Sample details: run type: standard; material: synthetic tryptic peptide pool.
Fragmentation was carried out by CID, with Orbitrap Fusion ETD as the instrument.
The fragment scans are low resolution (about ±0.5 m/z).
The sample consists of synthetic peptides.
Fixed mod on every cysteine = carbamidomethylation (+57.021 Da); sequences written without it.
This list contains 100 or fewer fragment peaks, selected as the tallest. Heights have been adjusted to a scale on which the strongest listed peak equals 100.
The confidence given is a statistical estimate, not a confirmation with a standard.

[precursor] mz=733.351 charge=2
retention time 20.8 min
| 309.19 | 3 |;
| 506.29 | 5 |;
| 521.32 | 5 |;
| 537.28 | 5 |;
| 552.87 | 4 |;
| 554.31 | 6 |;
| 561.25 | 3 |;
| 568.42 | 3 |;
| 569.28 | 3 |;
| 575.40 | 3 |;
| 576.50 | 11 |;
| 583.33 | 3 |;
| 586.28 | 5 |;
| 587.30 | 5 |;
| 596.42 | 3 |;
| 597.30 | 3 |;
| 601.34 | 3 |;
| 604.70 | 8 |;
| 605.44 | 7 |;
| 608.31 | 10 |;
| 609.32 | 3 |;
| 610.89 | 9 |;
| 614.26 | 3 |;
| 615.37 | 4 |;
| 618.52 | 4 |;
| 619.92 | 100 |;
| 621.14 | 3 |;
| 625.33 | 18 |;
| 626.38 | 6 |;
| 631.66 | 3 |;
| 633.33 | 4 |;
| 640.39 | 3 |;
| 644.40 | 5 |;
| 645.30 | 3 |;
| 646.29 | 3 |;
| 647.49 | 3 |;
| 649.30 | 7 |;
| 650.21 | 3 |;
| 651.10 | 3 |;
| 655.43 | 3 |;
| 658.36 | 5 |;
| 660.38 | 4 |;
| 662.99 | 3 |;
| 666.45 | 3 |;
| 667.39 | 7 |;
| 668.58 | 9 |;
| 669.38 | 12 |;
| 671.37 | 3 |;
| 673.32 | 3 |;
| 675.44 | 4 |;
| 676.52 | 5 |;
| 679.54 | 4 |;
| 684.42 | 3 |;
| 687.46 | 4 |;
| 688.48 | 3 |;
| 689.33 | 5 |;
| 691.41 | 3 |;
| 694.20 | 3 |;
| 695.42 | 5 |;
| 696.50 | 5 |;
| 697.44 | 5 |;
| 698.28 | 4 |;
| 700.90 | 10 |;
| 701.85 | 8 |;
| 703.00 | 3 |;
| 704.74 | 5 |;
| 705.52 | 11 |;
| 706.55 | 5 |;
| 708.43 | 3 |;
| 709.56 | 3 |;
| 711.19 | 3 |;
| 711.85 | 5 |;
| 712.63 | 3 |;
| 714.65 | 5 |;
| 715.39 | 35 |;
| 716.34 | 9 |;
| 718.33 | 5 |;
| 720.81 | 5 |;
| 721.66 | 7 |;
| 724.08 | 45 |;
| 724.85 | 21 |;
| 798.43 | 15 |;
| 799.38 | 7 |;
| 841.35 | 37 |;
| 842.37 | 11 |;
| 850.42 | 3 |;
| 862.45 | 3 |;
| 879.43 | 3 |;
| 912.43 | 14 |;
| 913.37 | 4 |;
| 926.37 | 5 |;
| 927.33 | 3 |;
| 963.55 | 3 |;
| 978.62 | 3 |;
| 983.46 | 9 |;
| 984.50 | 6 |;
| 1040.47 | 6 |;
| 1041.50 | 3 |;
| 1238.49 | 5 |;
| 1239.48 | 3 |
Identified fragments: {"y7": 673.32, "y9 +PA": 841.35, "y10 +A": 912.43, "y11 +A": 983.46, "y12 +G": 1040.47, "y14 +PT": 1238.49, "y14^2": 619.92, "b6": 554.31, "b7 +A": 625.33, "b10 +PAG": 850.42, "y14-H2O^2": 610.89, "b6-NH3": 537.28, "b7-NH3": 608.31, "b8-NH3": 705.52, "a7": 597.30, "precursor-H2O^2": 724.08, "b7-NH3 isotope": 609.32, "b7 isotope": 626.38, "b8-NH3 isotope": 706.55, "y9 isotope": 842.37, "y10 isotope": 913.37, "y11 isotope": 984.50, "y12 isotope": 1041.50, "y14 isotope": 1239.48}
Candidates: {"LNPTGAAPAGCAAHSA": "secure, 99%"}
Modified residues: only the fixed ones
Backbone bonds with an ion: 7 of 15
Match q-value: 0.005
Measured neutral mass: 1464.687 Da
Peptide ends: one end was not made by the enzyme
Residues whose order the peaks leave open: L1-N2, P3-T4, P8-A9, C11-A16